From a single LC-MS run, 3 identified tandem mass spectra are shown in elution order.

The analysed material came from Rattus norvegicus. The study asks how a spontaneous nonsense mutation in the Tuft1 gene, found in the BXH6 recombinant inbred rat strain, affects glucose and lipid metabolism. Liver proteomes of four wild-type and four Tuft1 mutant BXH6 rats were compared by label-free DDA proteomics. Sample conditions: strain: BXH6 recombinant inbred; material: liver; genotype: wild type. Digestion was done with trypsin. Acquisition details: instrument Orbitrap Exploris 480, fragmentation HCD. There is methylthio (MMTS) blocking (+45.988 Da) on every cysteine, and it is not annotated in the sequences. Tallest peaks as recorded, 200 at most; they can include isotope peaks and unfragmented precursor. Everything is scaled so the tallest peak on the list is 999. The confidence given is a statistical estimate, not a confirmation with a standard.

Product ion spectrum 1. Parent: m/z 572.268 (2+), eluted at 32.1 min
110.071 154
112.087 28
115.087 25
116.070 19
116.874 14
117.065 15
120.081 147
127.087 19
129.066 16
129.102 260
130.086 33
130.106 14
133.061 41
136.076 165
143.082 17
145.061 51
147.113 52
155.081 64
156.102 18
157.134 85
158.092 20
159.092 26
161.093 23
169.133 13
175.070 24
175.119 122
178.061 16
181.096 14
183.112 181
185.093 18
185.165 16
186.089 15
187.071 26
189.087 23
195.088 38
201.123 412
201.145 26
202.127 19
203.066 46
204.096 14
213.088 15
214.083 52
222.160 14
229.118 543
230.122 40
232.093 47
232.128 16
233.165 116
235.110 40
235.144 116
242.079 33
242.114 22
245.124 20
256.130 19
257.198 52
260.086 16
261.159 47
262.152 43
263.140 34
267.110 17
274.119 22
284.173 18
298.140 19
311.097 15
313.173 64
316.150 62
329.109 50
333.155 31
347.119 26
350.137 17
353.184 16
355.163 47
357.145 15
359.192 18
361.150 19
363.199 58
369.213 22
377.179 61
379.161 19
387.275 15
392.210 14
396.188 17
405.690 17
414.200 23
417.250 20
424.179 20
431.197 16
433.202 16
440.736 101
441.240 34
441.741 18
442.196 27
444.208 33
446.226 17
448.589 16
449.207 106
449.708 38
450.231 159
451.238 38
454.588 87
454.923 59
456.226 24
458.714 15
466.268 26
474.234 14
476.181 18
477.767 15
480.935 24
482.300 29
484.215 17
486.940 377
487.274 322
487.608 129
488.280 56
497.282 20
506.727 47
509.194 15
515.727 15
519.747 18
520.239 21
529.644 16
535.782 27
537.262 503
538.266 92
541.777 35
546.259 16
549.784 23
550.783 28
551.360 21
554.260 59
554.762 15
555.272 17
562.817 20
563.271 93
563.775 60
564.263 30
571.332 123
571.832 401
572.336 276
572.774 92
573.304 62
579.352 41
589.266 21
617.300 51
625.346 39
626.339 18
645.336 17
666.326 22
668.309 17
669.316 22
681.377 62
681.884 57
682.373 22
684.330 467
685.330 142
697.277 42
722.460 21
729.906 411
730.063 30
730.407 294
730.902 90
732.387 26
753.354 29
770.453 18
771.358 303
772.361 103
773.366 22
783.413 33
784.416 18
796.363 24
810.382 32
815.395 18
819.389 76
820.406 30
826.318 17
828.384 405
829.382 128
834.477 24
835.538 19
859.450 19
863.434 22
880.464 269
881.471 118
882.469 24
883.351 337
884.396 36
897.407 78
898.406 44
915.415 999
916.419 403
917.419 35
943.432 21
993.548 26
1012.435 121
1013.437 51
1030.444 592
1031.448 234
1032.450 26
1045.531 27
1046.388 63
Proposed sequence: LDSGSFSSTSR, probability 0.99
Intensity explained: 48% | Species: Rattus norvegicus | Residues the ladder does not order: none
Ions assigned: 915.415 y9, 1030.444 y10, 229.118 b2, 537.262 y5, 684.330 y6, 201.123 a2, 828.384 y8, 916.419 y9 M+1, 771.358 y7, 1031.448 y10 M+1, 450.231 y4, 120.081 imm. F, 685.330 y6 M+1, 829.382 y8 M+1, 175.119 y1, 1012.435 y10-H2O, 449.207 y9-H2O²⁺, 772.361 y7 M+1, 538.266 y5 M+1, 897.407 y9-H2O, 316.150 b3, 377.179 y7-H2O²⁺, 363.199 y3, 214.083 int SGS-H2O, 145.061 int SG, 1013.437 y10-H2O M+1, 232.093 int SGS, 355.163 b4-H2O, 203.066 int DS, 898.406 y9-H2O M+1, 262.152 y2, 235.110 int SF, 230.122 b2 M+1, 449.708 y9-H2O²⁺ M+1, 451.238 y4 M+1, 917.419 y9 M+2, 242.079 int DSG-H2O, 753.354 y7-H2O, 112.087 imm. R-NH3, 442.196 b5-H2O, 347.119 int DSGS, 1032.450 y10 M+2, 175.070 int SS, 189.087 int ST, 161.093 int ST-CO, 773.366 y7 M+2, 666.326 y6-H2O, 520.239 y5-NH3, 589.266 b6-H2O, 158.092 y1-NH3, 245.124 y2-NH3, 379.161 int SGSF, 298.140 b3-H2O, 202.127 a2 M+1, 405.690 y8-H2O²⁺, 260.086 int DSG, 433.202 y4-NH3, 515.727 y10²⁺, 117.065 int SG-CO

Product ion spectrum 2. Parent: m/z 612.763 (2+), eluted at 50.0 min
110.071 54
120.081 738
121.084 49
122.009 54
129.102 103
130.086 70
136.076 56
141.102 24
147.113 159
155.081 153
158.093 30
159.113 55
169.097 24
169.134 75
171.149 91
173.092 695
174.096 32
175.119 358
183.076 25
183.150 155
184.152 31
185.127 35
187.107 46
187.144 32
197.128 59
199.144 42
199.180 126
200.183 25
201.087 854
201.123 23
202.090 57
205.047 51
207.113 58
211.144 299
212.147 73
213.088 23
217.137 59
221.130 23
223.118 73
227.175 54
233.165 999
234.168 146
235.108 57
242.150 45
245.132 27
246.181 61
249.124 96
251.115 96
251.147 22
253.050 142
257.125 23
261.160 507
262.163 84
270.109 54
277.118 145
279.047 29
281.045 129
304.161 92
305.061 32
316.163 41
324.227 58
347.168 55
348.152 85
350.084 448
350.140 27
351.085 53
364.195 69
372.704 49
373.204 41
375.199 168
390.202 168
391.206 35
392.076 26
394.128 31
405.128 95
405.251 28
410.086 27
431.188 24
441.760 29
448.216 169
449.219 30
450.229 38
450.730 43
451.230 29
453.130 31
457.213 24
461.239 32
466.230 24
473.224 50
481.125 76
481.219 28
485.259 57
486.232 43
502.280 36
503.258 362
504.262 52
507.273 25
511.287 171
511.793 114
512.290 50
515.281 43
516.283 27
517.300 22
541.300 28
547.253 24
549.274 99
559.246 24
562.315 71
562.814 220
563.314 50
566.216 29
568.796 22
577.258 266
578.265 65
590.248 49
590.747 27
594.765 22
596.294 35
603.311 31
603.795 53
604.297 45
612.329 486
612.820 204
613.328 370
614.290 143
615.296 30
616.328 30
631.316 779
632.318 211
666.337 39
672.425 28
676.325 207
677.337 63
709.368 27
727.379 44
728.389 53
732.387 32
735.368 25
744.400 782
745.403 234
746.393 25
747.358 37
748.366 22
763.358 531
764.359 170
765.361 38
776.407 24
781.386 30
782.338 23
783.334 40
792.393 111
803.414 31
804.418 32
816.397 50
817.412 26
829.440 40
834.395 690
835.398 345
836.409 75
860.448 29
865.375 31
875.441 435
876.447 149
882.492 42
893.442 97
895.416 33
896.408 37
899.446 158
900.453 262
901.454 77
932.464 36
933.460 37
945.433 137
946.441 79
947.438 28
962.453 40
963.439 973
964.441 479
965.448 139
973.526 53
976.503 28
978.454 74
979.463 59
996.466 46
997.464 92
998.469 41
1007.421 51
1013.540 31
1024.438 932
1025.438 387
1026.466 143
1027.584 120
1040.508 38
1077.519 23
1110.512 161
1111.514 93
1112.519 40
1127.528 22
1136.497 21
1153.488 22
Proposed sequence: AECMLQQAER, probability 0.99
Intensity explained: 32% | Residues the ladder does not order: none
Ions assigned: 1024.438 y8, 201.087 b2, 744.400 y6, 631.316 y5, 173.092 a2, 350.084 b3, 875.441 y7, 1025.438 y8 M+1, 503.258 y4, 175.119 y1, 745.403 y6 M+1, 632.318 y5 M+1, 375.199 y3, 876.447 y7 M+1, 304.161 y2, 481.125 b4, 364.195 y6-NH3²⁺, 202.090 b2 M+1, 351.085 b3 M+1, 504.262 y4 M+1, 372.704 y6²⁺, 727.379 y6-NH3, 486.232 y4-NH3, 373.204 y6²⁺ M+1, 316.163 y5²⁺, 174.096 a2 M+1, 394.128 int CML, 453.130 a4, 158.093 y1-NH3, 410.086 int ECM, 392.076 int ECM-H2O, 183.076 b2-H2O, 1153.488 y9
Probably co-isolated: LFEASVETGDR, charge 2, m/z 612.29; its peaks: 261.160 b2, 347.168 y3, 390.202 b3, 448.216 y4, 461.239 b4, 577.258 y5, 676.325 y6, 763.358 y7, 834.395 y8, 963.439 y9, 1110.512 y10

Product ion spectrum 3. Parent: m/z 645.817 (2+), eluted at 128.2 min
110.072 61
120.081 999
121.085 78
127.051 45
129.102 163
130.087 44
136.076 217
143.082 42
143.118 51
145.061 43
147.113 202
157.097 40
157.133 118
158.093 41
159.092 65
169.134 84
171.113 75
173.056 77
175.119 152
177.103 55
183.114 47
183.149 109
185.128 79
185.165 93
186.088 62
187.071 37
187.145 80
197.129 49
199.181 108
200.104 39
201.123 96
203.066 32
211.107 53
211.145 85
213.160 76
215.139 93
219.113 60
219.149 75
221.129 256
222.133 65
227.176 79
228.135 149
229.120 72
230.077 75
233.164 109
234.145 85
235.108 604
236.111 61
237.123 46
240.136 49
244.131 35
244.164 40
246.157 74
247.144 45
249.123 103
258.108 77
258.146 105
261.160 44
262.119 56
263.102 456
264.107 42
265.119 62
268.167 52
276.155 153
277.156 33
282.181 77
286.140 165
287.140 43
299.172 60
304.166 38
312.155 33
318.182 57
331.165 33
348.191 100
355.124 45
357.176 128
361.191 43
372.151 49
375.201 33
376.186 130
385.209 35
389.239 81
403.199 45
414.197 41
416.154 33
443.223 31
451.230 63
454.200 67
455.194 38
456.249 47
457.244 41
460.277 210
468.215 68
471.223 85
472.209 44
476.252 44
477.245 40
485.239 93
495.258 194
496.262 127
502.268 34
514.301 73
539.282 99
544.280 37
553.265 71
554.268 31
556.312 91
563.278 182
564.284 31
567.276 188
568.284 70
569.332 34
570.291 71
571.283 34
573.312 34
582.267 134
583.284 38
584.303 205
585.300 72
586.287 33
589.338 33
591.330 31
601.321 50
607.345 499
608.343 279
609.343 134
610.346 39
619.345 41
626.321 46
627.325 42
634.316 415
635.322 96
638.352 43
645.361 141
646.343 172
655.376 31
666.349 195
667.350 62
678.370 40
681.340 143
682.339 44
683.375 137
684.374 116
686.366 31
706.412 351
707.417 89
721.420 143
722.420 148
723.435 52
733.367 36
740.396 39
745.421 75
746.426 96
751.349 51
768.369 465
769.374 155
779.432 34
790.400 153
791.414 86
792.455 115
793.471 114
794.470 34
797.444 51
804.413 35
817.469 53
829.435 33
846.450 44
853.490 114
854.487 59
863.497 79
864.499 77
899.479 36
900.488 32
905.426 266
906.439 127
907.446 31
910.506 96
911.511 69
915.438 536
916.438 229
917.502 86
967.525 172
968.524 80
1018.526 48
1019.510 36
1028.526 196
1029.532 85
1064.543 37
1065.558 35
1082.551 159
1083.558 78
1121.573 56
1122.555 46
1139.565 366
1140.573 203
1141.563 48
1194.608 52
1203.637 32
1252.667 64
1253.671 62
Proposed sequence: DFLFSVMFER, probability 0.99
Intensity explained: 26% | Species: Rattus norvegicus | Residues the ladder does not order: D1-F2
Ions assigned: 120.081 imm. F, 235.108 a2, 915.438 y7, 768.369 y6, 263.102 b2, 916.438 y7 M+1, 1028.526 y8, 495.258 int FLFS, 769.374 y6 M+1, 175.119 y1, 681.340 y5, 582.267 y4, 376.186 b3, 496.262 int FLFS M+1, 348.191 a3, 1029.532 y8 M+1, 121.085 imm. F M+1, 451.230 y3, 236.111 a2 M+1, 751.349 y6-NH3, 682.339 y5 M+1, 264.107 b2 M+1, 158.093 y1-NH3, 304.166 y2